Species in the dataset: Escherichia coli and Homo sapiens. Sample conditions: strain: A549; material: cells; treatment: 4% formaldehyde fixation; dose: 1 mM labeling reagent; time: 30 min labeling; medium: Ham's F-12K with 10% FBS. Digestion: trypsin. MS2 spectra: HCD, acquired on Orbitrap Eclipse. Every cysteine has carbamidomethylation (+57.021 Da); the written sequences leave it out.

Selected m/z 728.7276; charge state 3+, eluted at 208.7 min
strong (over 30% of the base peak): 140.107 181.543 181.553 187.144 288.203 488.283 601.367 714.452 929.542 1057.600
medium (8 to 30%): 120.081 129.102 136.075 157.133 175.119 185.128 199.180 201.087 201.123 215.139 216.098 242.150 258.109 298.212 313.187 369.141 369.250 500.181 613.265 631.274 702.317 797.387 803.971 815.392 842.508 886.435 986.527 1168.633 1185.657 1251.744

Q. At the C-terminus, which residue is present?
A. Arginine, i.e. R.

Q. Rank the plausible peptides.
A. EAADMLK(+56.03)ALQGASQIIAEIR
Conf.: strong

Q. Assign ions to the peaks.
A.
ion	m/z
y1	175.119
y2	288.203
y4	488.283
y5	601.367
y6	714.452
y7	842.508
y8	929.542
y10	1057.600
y11	1185.657
b2	201.087
b6	631.274
b7	815.392
b8	886.435
y11-17	1168.633
b4-18	369.141
b5-18	500.181
b6-18	613.265
b7-18	797.387
internal AL-28	157.133
internal AL	185.128
internal SQ	216.098
internal LQ	242.150
internal AAD	258.109
internal LK(+56.03)	298.212
internal ALQ	313.187
internal LK(+56.03)A	369.250